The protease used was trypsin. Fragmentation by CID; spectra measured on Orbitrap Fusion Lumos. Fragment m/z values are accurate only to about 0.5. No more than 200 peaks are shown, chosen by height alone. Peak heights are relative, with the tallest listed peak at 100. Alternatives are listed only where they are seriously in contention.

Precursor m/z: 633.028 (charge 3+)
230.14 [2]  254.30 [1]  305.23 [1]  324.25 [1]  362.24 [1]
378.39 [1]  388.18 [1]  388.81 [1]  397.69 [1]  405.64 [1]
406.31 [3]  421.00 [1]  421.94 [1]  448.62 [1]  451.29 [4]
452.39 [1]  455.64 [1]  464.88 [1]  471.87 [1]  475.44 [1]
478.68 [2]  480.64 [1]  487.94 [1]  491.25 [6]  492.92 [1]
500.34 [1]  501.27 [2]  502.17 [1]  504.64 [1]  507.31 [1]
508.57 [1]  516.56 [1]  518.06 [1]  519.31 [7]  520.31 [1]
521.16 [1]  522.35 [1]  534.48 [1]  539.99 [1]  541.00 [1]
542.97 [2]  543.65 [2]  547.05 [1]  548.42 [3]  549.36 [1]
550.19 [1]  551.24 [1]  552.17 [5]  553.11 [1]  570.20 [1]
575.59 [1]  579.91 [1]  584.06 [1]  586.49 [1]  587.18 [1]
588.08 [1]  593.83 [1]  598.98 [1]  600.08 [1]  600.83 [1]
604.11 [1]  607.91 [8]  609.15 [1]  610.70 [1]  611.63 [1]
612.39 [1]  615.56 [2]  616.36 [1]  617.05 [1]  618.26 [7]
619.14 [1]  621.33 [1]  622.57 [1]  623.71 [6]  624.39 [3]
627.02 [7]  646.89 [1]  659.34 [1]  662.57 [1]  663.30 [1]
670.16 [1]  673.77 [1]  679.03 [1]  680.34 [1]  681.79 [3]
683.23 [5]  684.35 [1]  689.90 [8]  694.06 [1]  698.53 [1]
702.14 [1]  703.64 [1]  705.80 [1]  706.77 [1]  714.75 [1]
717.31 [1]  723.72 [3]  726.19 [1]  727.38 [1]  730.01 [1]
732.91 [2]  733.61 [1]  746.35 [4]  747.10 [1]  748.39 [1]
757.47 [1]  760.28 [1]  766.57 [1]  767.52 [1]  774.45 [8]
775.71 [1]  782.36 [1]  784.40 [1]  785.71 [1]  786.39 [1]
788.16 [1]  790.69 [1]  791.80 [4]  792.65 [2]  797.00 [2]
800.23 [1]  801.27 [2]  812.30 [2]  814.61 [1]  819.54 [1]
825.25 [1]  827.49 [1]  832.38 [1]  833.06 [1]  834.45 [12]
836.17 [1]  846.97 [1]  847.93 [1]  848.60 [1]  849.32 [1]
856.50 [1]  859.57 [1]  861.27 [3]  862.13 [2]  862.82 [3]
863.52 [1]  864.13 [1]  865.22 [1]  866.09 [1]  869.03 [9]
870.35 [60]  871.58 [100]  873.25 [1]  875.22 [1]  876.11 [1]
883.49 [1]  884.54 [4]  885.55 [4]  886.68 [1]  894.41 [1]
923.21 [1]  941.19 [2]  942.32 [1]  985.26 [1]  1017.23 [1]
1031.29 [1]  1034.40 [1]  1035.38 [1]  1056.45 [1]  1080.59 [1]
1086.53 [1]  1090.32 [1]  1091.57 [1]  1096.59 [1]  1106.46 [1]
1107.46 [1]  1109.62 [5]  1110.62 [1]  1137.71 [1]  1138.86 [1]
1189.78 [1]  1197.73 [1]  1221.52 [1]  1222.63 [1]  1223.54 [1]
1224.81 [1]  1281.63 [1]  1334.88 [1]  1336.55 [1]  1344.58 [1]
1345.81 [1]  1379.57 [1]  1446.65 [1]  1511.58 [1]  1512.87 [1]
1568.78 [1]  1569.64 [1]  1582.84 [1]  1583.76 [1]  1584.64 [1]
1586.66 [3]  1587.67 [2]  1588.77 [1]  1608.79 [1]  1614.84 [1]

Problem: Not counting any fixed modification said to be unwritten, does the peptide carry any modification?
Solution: Yes, it is modified: a TMTpro tag on the N-terminus and a TMTpro tag on K11.

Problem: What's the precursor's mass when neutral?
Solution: By the relation M = (m/z − 1.00728) × 3, M is 1896.062 Da.

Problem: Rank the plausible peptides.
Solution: [TMTpro]-TLPPSREEMTK[TMTpro] (99%)

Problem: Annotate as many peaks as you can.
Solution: 406.31 (b1); 451.29 (y1); 452.39 (y1 isotope); 491.25 (a2); 519.31 (b2); 520.31 (b2 isotope); 552.17 (y2); 553.11 (y2 isotope); 607.91 (b8^2); 627.02 (parent-H2O^3); 683.23 (y3); 684.35 (y3 isotope); 689.90 (y9^2); 723.72 (b10^2); 746.35 (y10^2); 812.30 (y4)

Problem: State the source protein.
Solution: Immunoglobulin heavy constant gamma 2 (IGHG2, P01859), residues 229 to 239 (not unique: other genes encoding it, 1).

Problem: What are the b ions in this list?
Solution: b1, b2, b8 and b10.

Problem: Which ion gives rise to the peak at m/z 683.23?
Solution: The peak at m/z 683.23 is assigned to y3, which represents the last 3 residues (MTK), charge 1+.

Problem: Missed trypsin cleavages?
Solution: The chain stayed uncut after R6, which makes 1.